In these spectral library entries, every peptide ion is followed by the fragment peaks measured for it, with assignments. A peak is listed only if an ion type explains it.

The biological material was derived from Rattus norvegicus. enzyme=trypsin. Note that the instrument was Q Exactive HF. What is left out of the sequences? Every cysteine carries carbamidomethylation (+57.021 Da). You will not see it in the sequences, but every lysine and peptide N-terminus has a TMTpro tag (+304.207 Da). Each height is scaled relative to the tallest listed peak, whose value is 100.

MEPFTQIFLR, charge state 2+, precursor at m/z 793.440
x=120.081 y=6 (immonium F); x=158.092 y=2 (y1-NH3);
x=175.119 y=12 (y1); x=271.176 y=2 (y2-NH3);
x=288.203 y=1 (y2); x=305.214 y=4 (whole tag);
x=408.260 y=3 (a1); x=418.244 y=2 (y3-NH3);
x=435.271 y=2 (y3); x=436.254 y=7 (b1);
x=474.234 y=3 (internal-PFTQ); x=537.302 y=3 (a2);
x=548.354 y=2 (y4); x=565.297 y=16 (b2);
x=587.319 y=3 (internal-PFTQI); x=676.414 y=2 (y5);
x=734.387 y=2 (internal-PFTQIF); x=777.460 y=2 (y6);
x=809.419 y=6 (b4); x=892.455 y=5 (b5-H2O);
x=910.465 y=4 (b5); x=924.530 y=2 (y7);
x=1004.556 y=2 (y8-NH3); x=1021.583 y=40 (y8);
x=1038.524 y=9 (b6); x=1150.625 y=9 (y9);
x=1151.612 y=5 (b7); x=1298.675 y=2 (b8);
x=1585.870 y=100 (precursor)
Confidence in the match: 99%

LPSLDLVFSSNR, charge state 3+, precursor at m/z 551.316
x=112.087 y=2 (immonium R-NH3); x=120.081 y=15 (immonium F);
x=158.092 y=3 (y1-NH3); x=167.081 y=1 (internal-PS-H2O);
x=175.119 y=9 (y1); x=185.092 y=2 (internal-PS);
x=185.165 y=4 (internal-LV-CO); x=201.123 y=6 (internal-SL);
x=202.082 y=1 (internal-SN); x=207.113 y=2 (internal-FS-CO);
x=213.160 y=1 (internal-LV); x=219.149 y=3 (internal-VF-CO);
x=229.118 y=7 (internal-LD); x=235.108 y=2 (internal-FS);
x=247.144 y=1 (internal-VF); x=272.135 y=5 (y2-NH3);
x=289.162 y=2 (y2); x=305.214 y=5 (whole tag);
x=359.167 y=3 (y3-NH3); x=376.194 y=8 (y3);
x=390.303 y=8 (a1); x=413.203 y=15 (internal-PSLD);
x=418.298 y=65 (b1); x=445.216 y=1 (y4-H2O);
x=446.199 y=3 (y4-NH3); x=463.226 y=29 (y4);
x=515.351 y=2 (b2); x=526.287 y=1 (internal-PSLDL);
x=574.388 y=3 (a3); x=584.372 y=20 (b3-H2O);
x=592.284 y=5 (y5-H2O); x=593.266 y=5 (y5-NH3);
x=602.383 y=30 (b3); x=610.294 y=93 (y5);
x=687.473 y=2 (a4); x=691.351 y=2 (y6-H2O);
x=692.335 y=1 (y6-NH3); x=697.456 y=4 (b4-H2O);
x=709.363 y=37 (y6); x=715.467 y=6 (b4);
x=812.483 y=4 (b5-H2O); x=822.446 y=11 (y7);
x=830.494 y=100 (b5); x=915.583 y=2 (a6);
x=937.473 y=12 (y8); x=943.578 y=14 (b6);
x=1042.646 y=1 (b7)
Confidence in the match: 99%

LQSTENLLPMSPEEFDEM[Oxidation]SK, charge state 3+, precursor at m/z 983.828
x=120.081 y=7 (immonium F); x=185.092 y=3 (internal-SP);
x=199.108 y=3 (internal-PE-CO); x=201.106 y=7 (internal-PM-CO);
x=226.082 y=3 (internal-EN-H2O); x=227.102 y=8 (internal-PE);
x=229.100 y=9 (internal-PM); x=244.093 y=4 (internal-EN);
x=298.122 y=3 (internal-PMS-H2O); x=305.214 y=7 (whole tag);
x=314.134 y=3 (internal-SPE); x=316.132 y=15 (internal-PMS);
x=327.130 y=4 (internal-TEN-H2O); x=345.140 y=2 (internal-TEN);
x=356.145 y=8 (internal-PEE); x=418.298 y=13 (b1);
x=443.176 y=3 (internal-SPEE); x=451.320 y=19 (y1);
x=503.214 y=3 (internal-PEEF); x=538.352 y=19 (y2);
x=542.229 y=3 (internal-PMSPE); x=546.358 y=22 (b2);
x=615.378 y=3 (b3-H2O); x=618.240 y=5 (internal-PEEFD);
x=621.390 y=9 (y3-CH4SO); x=633.389 y=13 (b3);
x=671.271 y=3 (internal-PMSPEE); x=685.387 y=9 (y3);
x=716.425 y=13 (b4-H2O); x=734.437 y=15 (b4);
x=750.432 y=8 (y4-CH4SO); x=796.418 y=3 (y4-H2O);
x=814.430 y=9 (y4); x=845.468 y=12 (b5-H2O);
x=863.480 y=26 (b5); x=865.457 y=11 (y5-CH4SO);
x=929.455 y=14 (y5); x=949.527 y=4 (a6);
x=959.512 y=4 (b6-H2O); x=977.522 y=80 (b6);
x=1012.528 y=9 (y6-CH4SO); x=1062.612 y=10 (a7);
x=1076.525 y=10 (y6); x=1090.607 y=100 (b7);
x=1141.568 y=5 (y7-CH4SO); x=1175.697 y=4 (a8);
x=1186.665 y=5 (b8-NH3); x=1203.690 y=50 (b8);
x=1205.571 y=4 (y7); x=1367.666 y=22 (y9-CH4SO);
x=1413.655 y=6 (y9-H2O); x=1431.663 y=31 (y9);
x=1454.698 y=7 (y10-CH4SO); x=1518.692 y=10 (y10);
x=1682.789 y=21 (y12-CH4SO); x=1728.777 y=4 (y12-H2O);
x=1746.787 y=23 (y12)
Confidence in the match: 99%

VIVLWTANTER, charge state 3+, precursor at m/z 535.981
x=112.087 y=1 (immonium R-NH3); x=145.097 y=4 (internal-TA-CO);
x=155.081 y=2 (internal-TA-H2O); x=158.092 y=3 (y1-NH3);
x=159.092 y=76 (immonium W); x=173.092 y=2 (internal-TA);
x=175.119 y=19 (y1); x=186.087 y=1 (internal-AN);
x=216.098 y=2 (internal-NT); x=231.097 y=2 (internal-TE);
x=272.175 y=2 (internal-LW-CO); x=287.134 y=5 (y2-NH3);
x=300.171 y=2 (internal-LW); x=304.162 y=3 (y2);
x=305.214 y=8 (whole tag); x=376.288 y=11 (a1);
x=387.199 y=1 (y3-H2O); x=388.183 y=4 (y3-NH3);
x=405.209 y=4 (y3); x=489.371 y=4 (a2);
x=502.226 y=5 (y4-NH3); x=517.367 y=86 (b2);
x=519.252 y=17 (y4); x=573.262 y=4 (y5-NH3);
x=588.440 y=7 (a3); x=590.289 y=40 (y5);
x=616.435 y=100 (b3); x=673.327 y=3 (y6-H2O);
x=674.310 y=4 (y6-NH3); x=691.337 y=70 (y6);
x=701.524 y=4 (a4); x=729.519 y=46 (b4);
x=859.405 y=6 (y7-H2O); x=860.392 y=6 (y7-NH3);
x=877.416 y=52 (y7); x=915.599 y=2 (b5);
x=972.487 y=4 (y8-H2O); x=990.500 y=12 (y8)
Confidence in the match: 99%

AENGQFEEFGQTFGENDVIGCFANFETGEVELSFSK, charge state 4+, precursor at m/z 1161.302
x=120.081 y=43 (immonium F); x=186.087 y=5 (internal-GQ);
x=187.071 y=7 (internal-GE); x=201.123 y=4 (internal-LS);
x=218.059 y=3 (internal-GC); x=229.118 y=6 (internal-EV);
x=230.077 y=4 (internal-ND); x=249.123 y=5 (internal-TF);
x=259.092 y=5 (internal-EE); x=269.124 y=6 (internal-GQT-H2O);
x=270.109 y=4 (internal-ETG-H2O); x=277.118 y=10 (internal-FE);
x=287.133 y=6 (internal-GQT); x=288.119 y=5 (internal-ETG);
x=305.215 y=6 (whole tag); x=329.146 y=6 (internal-NDV);
x=333.156 y=10 (internal-GQF); x=348.257 y=3 (a1);
x=365.127 y=3 (internal-GCF); x=376.252 y=12 (b1);
x=406.161 y=9 (internal-FEE); x=416.141 y=5 (internal-GEND);
x=434.203 y=4 (internal-FGQT); x=436.165 y=4 (internal-GCFA);
x=451.320 y=52 (y1); x=462.198 y=3 (internal-GQFE);
x=505.294 y=13 (b2); x=538.352 y=100 (y2);
x=619.337 y=17 (b3); x=676.358 y=11 (b4);
x=685.420 y=76 (y3); x=754.442 y=5 (y4-H2O);
x=772.452 y=100 (y4); x=776.421 y=6 (a5);
x=804.417 y=83 (b5); x=885.536 y=45 (y5);
x=923.491 y=6 (a6); x=934.457 y=3 (b6-NH3);
x=951.485 y=59 (b6); x=996.568 y=7 (y6-H2O);
x=1014.579 y=51 (y6); x=1052.536 y=3 (a7);
x=1063.502 y=7 (b7-NH3); x=1080.528 y=63 (b7);
x=1113.648 y=22 (y7); x=1181.577 y=6 (a8);
x=1191.560 y=3 (b8-H2O); x=1192.549 y=13 (b8-NH3);
x=1209.572 y=97 (b8); x=1242.690 y=5 (y8);
x=1281.696 y=3 (y9-H2O); x=1299.713 y=21 (y9);
x=1328.645 y=9 (a9); x=1338.616 y=9 (b9-H2O);
x=1356.640 y=67 (b9); x=1400.759 y=18 (y10);
x=1413.661 y=32 (b10); x=1511.783 y=4 (y11-H2O);
x=1513.722 y=5 (a11); x=1523.700 y=5 (b11-H2O);
x=1529.801 y=13 (y11); x=1541.719 y=34 (b11);
x=1624.753 y=39 (b12-H2O); x=1642.766 y=39 (b12);
x=1676.869 y=6 (y12); x=1771.827 y=10 (b13-H2O);
x=1789.826 y=4 (b13); x=1828.841 y=4 (b14-H2O);
x=2186.957 y=12 (b17-H2O); x=2286.021 y=5 (b18-H2O)
Confidence in the match: 99%